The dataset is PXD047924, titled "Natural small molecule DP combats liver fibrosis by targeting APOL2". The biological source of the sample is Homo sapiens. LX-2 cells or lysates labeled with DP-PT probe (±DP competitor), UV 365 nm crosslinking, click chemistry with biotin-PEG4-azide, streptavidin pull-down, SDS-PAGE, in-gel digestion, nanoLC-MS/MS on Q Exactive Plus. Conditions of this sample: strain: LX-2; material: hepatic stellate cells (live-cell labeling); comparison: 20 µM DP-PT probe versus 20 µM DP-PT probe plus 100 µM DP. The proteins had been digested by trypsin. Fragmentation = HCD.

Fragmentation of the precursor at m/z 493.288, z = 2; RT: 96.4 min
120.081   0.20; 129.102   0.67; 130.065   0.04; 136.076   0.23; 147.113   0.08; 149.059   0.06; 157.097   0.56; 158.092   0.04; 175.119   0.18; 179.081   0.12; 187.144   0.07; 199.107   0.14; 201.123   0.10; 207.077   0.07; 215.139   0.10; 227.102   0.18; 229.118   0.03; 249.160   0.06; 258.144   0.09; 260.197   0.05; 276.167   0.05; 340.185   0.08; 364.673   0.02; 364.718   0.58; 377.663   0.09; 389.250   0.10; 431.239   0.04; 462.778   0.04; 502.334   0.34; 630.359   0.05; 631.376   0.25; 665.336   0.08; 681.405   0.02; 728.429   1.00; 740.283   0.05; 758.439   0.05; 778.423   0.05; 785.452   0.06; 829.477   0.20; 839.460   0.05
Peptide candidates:
  [+43.0058]-ITPELLTR [90%]
Modifications: carbamylation on the N-terminus
Monoisotopic mass: 984.5604 Da
Protein match: Hexokinase-1 (HK1, P19367)
Fragment ions:
a1: 129.102
b1: 157.097
y1-NH3: 158.092
y1: 175.119
LT-CO internal: 187.144
TP internal: 199.107
LT internal: 215.139
PE internal: 227.102
b2: 258.144
y2: 276.167
PEL internal: 340.185
y6++: 364.718
y3: 389.250
y4: 502.334
y5: 631.376
y6: 728.429
y7: 829.477